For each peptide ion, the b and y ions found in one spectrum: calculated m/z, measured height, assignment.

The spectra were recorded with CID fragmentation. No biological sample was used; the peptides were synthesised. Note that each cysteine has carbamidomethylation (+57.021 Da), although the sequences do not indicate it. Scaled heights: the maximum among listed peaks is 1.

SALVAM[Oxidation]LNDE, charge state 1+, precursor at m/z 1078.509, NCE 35
442.266:0.04 <b5>;490.214:0.15 <y4>;589.301:0.27 <b6>;637.250:0.31 <y5>;702.385:0.51 <b7>;708.287:0.50 <y6>;807.355:0.24 <y7>;816.428:0.30 <b8>
920.439:0.38 <y8>;931.455:1.00 <b9>;991.477:0.02 <y9>

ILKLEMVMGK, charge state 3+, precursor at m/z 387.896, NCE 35
147.113:0.02 <y1>;204.134:0.03 <y2>;217.625:0.05 <y4 2+>;227.175:0.07 <b2>;283.145:0.02 <y5 2+>;299.202:0.02 <b5 2+>;335.175:0.15 <y3>;355.270:0.03 <b3>
364.722:0.07 <b6 2+>;414.257:0.02 <b7 2+>;434.243:0.10 <y4>;468.354:0.56 <b4>;479.777:0.02 <b8 2+>;524.798:1.00 <y9 2+>;565.284:0.05 <y5>;597.397:0.03 <b5>
694.326:0.01 <y6>;728.438:0.04 <b6>;807.410:0.05 <y7>;827.506:0.01 <b7>

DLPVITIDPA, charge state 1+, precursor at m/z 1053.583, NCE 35
425.239:0.15 <b4>;516.266:0.03 <y5>;538.324:0.25 <b5>;629.350:0.16 <y6>;639.371:0.46 <b6>;728.419:0.01 <y7>;752.455:0.49 <b7>;825.472:0.10 <y8>
867.482:1.00 <b8>;938.556:0.03 <y9>;964.535:0.03 <b9>

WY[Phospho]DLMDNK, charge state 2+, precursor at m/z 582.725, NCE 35
261.156:0.93 <y2>;368.171:0.01 <y6 2+>;376.183:0.35 <y3>;430.116:0.59 <b2>;489.686:0.05 <y7 2+>;507.223:0.56 <y4>;545.143:0.51 <b3>;620.307:0.36 <y5>
658.227:0.45 <b4>;735.334:1.00 <y6>;789.268:0.35 <b5>;904.295:1.00 <b6>;978.364:0.41 <y7>;1018.338:0.14 <b7>

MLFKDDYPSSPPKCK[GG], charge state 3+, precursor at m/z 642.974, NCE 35
211.097:0.02 <y2 2+>;245.132:0.09 <b2>;261.156:0.06 <y1>;323.671:0.03 <y4 2+>;372.197:1.00 <y5 2+>;392.200:0.03 <b3>;415.713:0.22 <y6 2+>;421.186:0.07 <y2>
457.210:0.03 <b7 2+>;505.736:0.13 <b8 2+>;507.755:0.38 <y8 2+>;520.295:0.02 <b4>;549.281:0.18 <y3>;589.287:0.26 <y9 2+>;592.768:0.09 <b10 2+>;635.322:0.03 <b5>
646.334:0.09 <y4>;704.314:0.02 <y11 2+>;743.387:0.90 <y5>;750.349:0.17 <b6>;753.869:0.02 <b13 2+>;768.362:0.04 <y12 2+>;830.419:0.20 <y6>;833.884:0.10 <b14 2+>
841.896:0.42 <y13 2+>;898.438:0.11 <y14 2+>;913.412:0.43 <b7>;917.451:0.14 <y7>;1014.504:0.01 <y8>;1097.497:0.10 <b9>;1184.529:0.22 <b10>

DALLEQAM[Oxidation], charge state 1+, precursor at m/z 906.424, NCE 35
300.155:0.05 <b3>;365.149:0.13 <y3>;413.239:0.08 <b4>;494.192:0.12 <y4>;542.282:0.14 <b5>;607.276:0.19 <y5>;670.341:0.29 <b6>;720.360:0.15 <y6>
741.378:1.00 <b7>

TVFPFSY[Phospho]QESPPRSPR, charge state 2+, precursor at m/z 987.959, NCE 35
359.204:0.04 <y3>;515.305:0.02 <y4>;527.275:0.02 <y9 2+>;592.313:0.01 <b5>;612.358:0.05 <y5>;648.790:0.03 <y10 2+>;679.345:0.01 <b6>;692.306:0.11 <y11 2+>
709.410:0.55 <y6>;765.840:0.17 <y12 2+>;796.442:0.26 <y7>;808.861:0.01 <b13 2+>;814.367:1.00 <y13 2+>;852.377:0.01 <b14 2+>;887.901:0.73 <y14 2+>;900.903:0.06 <b15 2+>
922.375:0.04 <b7>;925.485:0.08 <y8>;937.435:0.03 <y15 2+>;1050.433:0.02 <b8>;1053.544:0.06 <y9>;1179.476:0.06 <b9>;1266.508:0.08 <b10>;1296.573:0.07 <y10>
1363.561:0.02 <b11>;1383.605:0.07 <y11>;1530.674:0.04 <y12>;1616.714:0.05 <b13>;1627.726:0.11 <y13>;1703.746:0.02 <b14>;1800.799:0.02 <b15>

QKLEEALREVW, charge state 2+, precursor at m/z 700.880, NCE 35
205.097:0.06 <y1>;304.166:0.03 <y2>;370.245:0.06 <b3>;549.301:0.09 <b9 2+>;589.309:0.48 <y4>;598.835:1.00 <b10 2+>;628.330:0.03 <b5>;773.430:0.09 <y6>
902.473:0.09 <y7>;968.552:0.03 <b8>;1031.516:0.09 <y8>;1144.600:0.18 <y9>;1196.663:0.06 <b10>

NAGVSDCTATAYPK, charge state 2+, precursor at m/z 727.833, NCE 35
243.109:0.18 <b3>;244.166:0.19 <y2>;342.177:0.13 <b4>;407.229:0.21 <y3>;429.209:0.02 <b5>;478.266:0.07 <y4>;544.236:0.06 <b6>;557.248:0.04 <y10 2+>
579.314:0.14 <y5>;606.782:0.03 <y11 2+>;635.293:0.55 <y12 2+>;650.351:0.08 <y6>;670.811:0.07 <y13 2+>;704.267:0.03 <b7>;751.398:0.07 <y7>;805.315:0.03 <b8>
876.352:0.06 <b9>;911.429:0.17 <y8>;977.399:0.03 <b10>;1026.456:0.23 <y9>;1048.436:0.11 <b11>;1113.488:1.00 <y10>;1211.500:0.28 <b12>;1212.557:0.22 <y11>
1269.578:0.10 <y12>;1308.552:0.02 <b13>

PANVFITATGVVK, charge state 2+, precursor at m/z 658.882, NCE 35
246.181:0.03 <y2>;283.140:0.19 <b3>;338.205:0.01 <y7 2+>;345.250:0.02 <y3>;382.208:0.28 <b4>;402.271:0.09 <y4>;468.282:0.01 <y9 2+>;503.319:0.10 <y5>
529.277:0.24 <b5>;574.356:0.16 <y6>;610.356:0.08 <y12 2+>;642.361:0.21 <b6>;675.404:0.45 <y7>;743.409:0.08 <b7>;788.488:0.47 <y8>;814.446:0.05 <b8>
915.493:0.03 <b9>;935.556:1.00 <y9>;972.515:0.02 <b10>;1034.625:0.10 <y10>;1071.583:0.04 <b11>;1148.667:0.18 <y11>;1170.652:0.04 <b12>;1219.704:0.04 <y12>

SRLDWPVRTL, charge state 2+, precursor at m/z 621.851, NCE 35
244.140:0.04 <b2>;357.224:0.01 <b3>;378.195:0.01 <b6 2+>;389.251:0.02 <y3>;472.251:1.00 <b4>;488.319:0.01 <y4>;505.780:0.09 <b8 2+>;556.304:0.07 <b9 2+>
578.335:0.01 <y9 2+>;585.372:0.15 <y5>;658.331:0.13 <b5>;755.383:0.01 <b6>;771.451:0.95 <y6>;854.452:0.05 <b7>;886.478:0.03 <y7>;999.562:0.06 <y8>

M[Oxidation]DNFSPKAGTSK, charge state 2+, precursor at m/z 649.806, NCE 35
234.145:0.16 <y2>;263.070:0.80 <b2>;335.193:0.15 <y3>;377.113:0.02 <b3>;388.219:0.08 <y8 2+>;392.214:0.83 <y4>;454.203:0.04 <b8 2+>;461.753:0.05 <y9 2+>
463.251:1.00 <y5>;482.713:0.02 <b9 2+>;518.775:0.59 <y10 2+>;524.181:0.06 <b4>;533.237:0.02 <b10 2+>;576.288:0.19 <y11 2+>;576.753:0.09 <b11 2+>;591.346:0.24 <y6>
611.213:0.34 <b5>;688.399:0.06 <y7>;708.266:0.02 <b6>;775.431:0.04 <y8>;836.361:0.56 <b7>;907.398:0.54 <b8>;922.499:0.01 <y9>;964.419:0.12 <b9>
1036.542:0.99 <y10>;1065.467:0.19 <b10>;1151.569:0.18 <y11>;1152.499:0.21 <b11>

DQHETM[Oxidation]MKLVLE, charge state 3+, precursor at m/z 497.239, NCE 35
148.060:0.07 <y1>;261.145:0.06 <y2>;379.642:0.02 <b6 2+>;440.238:0.07 <y7 2+>;509.210:0.01 <b8 2+>;510.194:0.01 <b4>;565.752:0.03 <b9 2+>;601.392:0.04 <y5>
611.242:0.02 <b5>;615.286:0.36 <b10 2+>;623.812:0.03 <y10 2+>;671.828:1.00 <b11 2+>;732.432:0.03 <y6>;758.277:0.01 <b6>;889.318:0.05 <b7>

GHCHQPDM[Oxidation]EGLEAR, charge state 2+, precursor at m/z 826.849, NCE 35
246.156:0.08 <y2>;355.118:0.09 <b3>;375.199:0.05 <y3>;492.177:0.13 <b4>;545.304:0.16 <y5>;581.264:0.02 <y10 2+>;583.211:0.04 <b10 2+>;620.236:0.70 <b5>
649.793:0.09 <y11 2+>;674.347:0.01 <y6>;717.289:0.02 <b6>;729.809:0.42 <y12 2+>;739.793:0.04 <b13 2+>;798.338:0.04 <y13 2+>;821.382:0.03 <y7>;832.315:0.04 <b7>
936.409:0.06 <y8>;1033.462:1.00 <y9>;1108.393:0.07 <b9>;1161.521:0.11 <y10>;1278.499:0.02 <b11>;1298.579:0.18 <y11>;1407.542:0.09 <b12>;1458.610:0.03 <y12>
1478.579:0.06 <b13>